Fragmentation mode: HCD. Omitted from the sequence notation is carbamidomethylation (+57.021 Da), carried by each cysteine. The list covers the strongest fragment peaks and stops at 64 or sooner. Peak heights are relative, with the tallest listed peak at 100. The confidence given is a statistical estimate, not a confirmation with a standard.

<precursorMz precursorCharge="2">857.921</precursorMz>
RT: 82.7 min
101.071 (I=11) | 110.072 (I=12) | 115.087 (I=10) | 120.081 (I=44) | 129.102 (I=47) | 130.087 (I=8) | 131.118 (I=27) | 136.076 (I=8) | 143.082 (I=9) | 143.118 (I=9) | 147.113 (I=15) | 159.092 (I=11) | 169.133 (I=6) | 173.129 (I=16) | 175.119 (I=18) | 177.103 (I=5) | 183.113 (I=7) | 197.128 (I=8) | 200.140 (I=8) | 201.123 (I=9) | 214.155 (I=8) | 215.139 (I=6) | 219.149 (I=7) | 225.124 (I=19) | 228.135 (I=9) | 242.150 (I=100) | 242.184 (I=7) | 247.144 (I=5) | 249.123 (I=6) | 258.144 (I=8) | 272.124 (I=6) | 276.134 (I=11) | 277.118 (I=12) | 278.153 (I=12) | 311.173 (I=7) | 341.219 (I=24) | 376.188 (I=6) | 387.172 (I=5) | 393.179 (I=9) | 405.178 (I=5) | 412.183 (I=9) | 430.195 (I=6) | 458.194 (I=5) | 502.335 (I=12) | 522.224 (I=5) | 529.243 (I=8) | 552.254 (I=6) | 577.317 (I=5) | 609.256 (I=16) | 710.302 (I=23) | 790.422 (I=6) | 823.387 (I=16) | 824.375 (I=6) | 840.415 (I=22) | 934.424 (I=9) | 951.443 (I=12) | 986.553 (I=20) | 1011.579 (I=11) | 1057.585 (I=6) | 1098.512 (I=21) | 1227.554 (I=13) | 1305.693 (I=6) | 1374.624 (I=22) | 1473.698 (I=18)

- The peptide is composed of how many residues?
  Residue count: 14.

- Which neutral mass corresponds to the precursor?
  A neutral mass of 1713.827 Da follows from (m/z − 1.00728) × 2.

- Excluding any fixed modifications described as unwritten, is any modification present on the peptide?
  Modifications to report: none.

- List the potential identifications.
  IQVFEFQLTSEDMK - 99%

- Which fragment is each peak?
  242.15 is b2, 129.10 is y1-H2O, 120.08 is immonium F, 341.22 is b3, 710.30 is y6, 1374.62 is y11, 1098.51 is y9, 225.12 is b2-NH3, 1473.70 is y12, 823.39 is y7, 609.26 is y5, 147.11 is y1, 1227.55 is y10, 278.15 is y2, 951.44 is y8, 277.12 is FE internal, 101.07 is immonium Q, 276.13 is FQ internal, 228.14 is QV internal, 934.42 is y8-NH3, 393.18 is y3, 130.09 is y1-NH3, 200.14 is QV-CO internal, 214.16 is a2, 197.13 is LT-H2O internal, 219.15 is VF-CO internal, 249.12 is FE-CO internal, 215.14 is LT internal, 376.19 is VFE internal, 522.22 is y4, 405.18 is EFQ internal, 247.14 is VF internal